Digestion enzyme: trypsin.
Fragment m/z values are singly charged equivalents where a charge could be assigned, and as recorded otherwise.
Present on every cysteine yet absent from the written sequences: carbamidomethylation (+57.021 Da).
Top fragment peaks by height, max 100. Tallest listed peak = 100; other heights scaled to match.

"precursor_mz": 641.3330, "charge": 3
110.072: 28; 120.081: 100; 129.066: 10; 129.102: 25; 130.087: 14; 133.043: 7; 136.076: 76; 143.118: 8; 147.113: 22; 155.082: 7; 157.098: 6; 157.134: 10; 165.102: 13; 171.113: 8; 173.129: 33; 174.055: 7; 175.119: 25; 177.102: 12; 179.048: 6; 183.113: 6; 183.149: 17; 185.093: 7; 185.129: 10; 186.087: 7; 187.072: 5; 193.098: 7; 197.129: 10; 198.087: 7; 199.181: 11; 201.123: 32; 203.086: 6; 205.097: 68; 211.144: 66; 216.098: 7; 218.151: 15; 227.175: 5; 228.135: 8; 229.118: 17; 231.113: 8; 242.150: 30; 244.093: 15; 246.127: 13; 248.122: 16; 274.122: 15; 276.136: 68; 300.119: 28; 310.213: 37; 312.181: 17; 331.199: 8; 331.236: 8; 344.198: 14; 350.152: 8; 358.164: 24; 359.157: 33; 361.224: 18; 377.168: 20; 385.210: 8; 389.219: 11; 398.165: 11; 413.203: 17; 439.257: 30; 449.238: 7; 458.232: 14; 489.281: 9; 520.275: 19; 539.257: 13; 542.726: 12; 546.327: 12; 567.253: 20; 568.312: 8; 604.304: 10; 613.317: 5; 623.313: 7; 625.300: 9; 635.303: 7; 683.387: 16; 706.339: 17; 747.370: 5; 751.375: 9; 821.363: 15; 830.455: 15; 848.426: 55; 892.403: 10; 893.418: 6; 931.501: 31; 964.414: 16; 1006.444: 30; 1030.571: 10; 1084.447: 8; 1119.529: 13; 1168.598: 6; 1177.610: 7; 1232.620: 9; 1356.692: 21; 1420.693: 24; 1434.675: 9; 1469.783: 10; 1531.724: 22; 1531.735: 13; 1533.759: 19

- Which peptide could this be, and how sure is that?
  FGALLGGEM[Oxidation]VTFHSQLAK
Certainty: very high, 99%

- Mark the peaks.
  Imm-H (110.072), Imm-F (120.081), y1-H2O (129.102), y1-NH3 (130.087), y1 (147.113), a2 (177.102), y2-NH3 (201.123), b2 (205.097), y2 (218.151), int(LGG) (228.135), int(GAL) (242.150), int(GGE) (244.093), b3 (276.136), y3 (331.236), a4 (361.224), b4 (389.219), y5 (546.327), y6 (683.387), y7 (830.455), y8 (931.501), y9 (1030.571), y10 (1177.610), y13-CH4SO (1356.692), y13 (1420.693), y14-CH4SO (1469.783), y14 (1533.759)